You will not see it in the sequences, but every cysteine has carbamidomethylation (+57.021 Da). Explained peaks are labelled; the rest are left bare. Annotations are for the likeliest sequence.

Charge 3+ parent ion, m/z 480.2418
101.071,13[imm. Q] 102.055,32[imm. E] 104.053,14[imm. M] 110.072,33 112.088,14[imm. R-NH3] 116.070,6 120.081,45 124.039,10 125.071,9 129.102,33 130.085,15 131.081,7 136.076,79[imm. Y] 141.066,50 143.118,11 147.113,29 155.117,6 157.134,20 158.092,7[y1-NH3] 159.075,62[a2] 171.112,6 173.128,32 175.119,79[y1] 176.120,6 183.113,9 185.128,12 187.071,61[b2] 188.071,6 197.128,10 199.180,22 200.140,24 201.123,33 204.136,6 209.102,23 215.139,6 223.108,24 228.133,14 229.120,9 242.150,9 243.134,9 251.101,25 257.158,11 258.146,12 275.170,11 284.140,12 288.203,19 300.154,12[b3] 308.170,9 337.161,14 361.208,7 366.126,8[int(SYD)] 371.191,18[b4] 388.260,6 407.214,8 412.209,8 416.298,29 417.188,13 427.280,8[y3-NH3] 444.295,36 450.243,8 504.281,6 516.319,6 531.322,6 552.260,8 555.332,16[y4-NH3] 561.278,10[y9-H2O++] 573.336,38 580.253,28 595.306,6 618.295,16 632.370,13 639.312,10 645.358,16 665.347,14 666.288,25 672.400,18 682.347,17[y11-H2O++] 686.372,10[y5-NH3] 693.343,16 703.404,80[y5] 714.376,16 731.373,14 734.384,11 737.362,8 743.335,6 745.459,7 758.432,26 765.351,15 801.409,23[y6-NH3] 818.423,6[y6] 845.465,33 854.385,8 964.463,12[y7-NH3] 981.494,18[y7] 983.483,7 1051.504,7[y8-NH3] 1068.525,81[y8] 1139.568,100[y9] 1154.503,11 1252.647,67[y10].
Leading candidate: GELASYDMQLRR (0.99)
PTMs: none | Calculated mass: 1437.7034 Da | Matched intensity: 43% | Backbone bonds with an ion: 7 of 11 | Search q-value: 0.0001 | Order not fixed by the main ion series: G1-E2, M8-R11

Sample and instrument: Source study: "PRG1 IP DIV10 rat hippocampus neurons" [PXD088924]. The sample was sourced from Rattus norvegicus. Sample details: material: primary hippocampal neurons, immunoprecipitate; time: 10 days in vitro. The digest was prepared with trypsin. Measured on Q Exactive HF-X. Fragment m/z values are singly charged equivalents where a charge could be assigned, and as recorded otherwise.